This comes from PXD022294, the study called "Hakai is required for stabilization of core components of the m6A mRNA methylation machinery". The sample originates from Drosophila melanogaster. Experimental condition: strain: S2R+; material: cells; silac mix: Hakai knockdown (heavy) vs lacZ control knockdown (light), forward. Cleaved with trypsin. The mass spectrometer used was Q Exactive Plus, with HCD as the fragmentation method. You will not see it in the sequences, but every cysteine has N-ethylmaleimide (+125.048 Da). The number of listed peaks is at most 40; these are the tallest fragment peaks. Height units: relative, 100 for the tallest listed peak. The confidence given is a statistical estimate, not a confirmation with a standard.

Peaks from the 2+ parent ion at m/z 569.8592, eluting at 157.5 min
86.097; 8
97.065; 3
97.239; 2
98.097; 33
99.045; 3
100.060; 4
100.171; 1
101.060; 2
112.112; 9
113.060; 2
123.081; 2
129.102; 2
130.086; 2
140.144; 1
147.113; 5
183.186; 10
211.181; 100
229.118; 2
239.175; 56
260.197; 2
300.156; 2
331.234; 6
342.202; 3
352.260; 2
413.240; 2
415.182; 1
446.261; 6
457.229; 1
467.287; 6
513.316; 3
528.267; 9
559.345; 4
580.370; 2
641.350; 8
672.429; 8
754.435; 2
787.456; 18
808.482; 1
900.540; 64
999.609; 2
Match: [Delta:H(2)C(2)]-IVIDLIDAIK (prob. 80%) / other (prob. 20%)
Neutral mass: 1137.704 Da
Matched peaks: 86.097 (imm L/I); 112.112 (a1); 129.102 (y1-18); 130.086 (y1-17); 147.113 (y1); 211.181 (a2); 229.118 (internal ID); 239.175 (b2); 260.197 (y2); 300.156 (internal IDA); 331.234 (y3); 342.202 (internal IDL); 352.260 (b3); 413.240 (internal LIDA); 446.261 (y4); 457.229 (internal DLID); 467.287 (b4); 559.345 (y5); 580.370 (b5); 672.429 (y6); 787.456 (y7); 808.482 (b7); 900.540 (y8); 999.609 (y9)